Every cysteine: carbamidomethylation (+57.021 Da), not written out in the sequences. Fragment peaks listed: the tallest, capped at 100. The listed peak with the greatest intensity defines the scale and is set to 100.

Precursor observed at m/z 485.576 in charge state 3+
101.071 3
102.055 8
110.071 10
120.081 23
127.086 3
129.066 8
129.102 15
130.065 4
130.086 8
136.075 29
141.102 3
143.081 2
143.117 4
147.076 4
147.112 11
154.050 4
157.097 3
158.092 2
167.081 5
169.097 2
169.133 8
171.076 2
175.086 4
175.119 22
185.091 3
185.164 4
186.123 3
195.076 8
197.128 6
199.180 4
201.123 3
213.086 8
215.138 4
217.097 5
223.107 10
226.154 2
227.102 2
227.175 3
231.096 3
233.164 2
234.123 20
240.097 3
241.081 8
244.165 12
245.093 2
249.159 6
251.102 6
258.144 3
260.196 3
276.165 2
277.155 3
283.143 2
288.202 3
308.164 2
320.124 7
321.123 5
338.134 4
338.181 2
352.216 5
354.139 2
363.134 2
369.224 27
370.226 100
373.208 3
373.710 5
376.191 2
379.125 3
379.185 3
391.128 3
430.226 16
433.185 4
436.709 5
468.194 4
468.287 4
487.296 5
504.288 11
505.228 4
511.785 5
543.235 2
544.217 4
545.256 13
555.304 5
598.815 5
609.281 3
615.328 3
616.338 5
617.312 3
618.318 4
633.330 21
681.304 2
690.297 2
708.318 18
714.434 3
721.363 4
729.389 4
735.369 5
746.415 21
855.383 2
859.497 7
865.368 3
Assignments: y1 147.112 | y4 504.288 | y5 633.330 | y6 746.415 | y6++ 373.710 | y7 859.497 | y8++ 511.785 | y9++ 555.304 | y10++ 598.815 | y1-H2O 129.102 | y1-NH3 130.086 | y5-H2O++ 308.164 | y6-NH3 729.389 | b2-H2O 241.081 | a1 102.055 | a2 231.096 | int. SSY-H2O 320.124 | int. SSY 338.134 | Y immonium 136.075
Likeliest peptide: EESSYLLESNRK
Assignment confidence: 99%
Close rivals: none found
Chemical formula: C61H99N17O24 | Monoisotopic mass: 1453.7049 Da | Cleavages seen: 8 of 11 | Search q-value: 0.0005 | Precursor neutral mass: 1453.706 Da
Likely also present: NFYDGPEK, charge 2, m/z 485.22; its peaks: y3 373.208 | y4 430.226 | y5 545.256 | y6 708.318 | y7 855.383

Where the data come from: In terms of species, the sample is from Mus musculus. Conditions of this sample: genotype: wild type. The protease here was trypsin. The instrument was Q Exactive Plus, and the fragmentation method was HCD.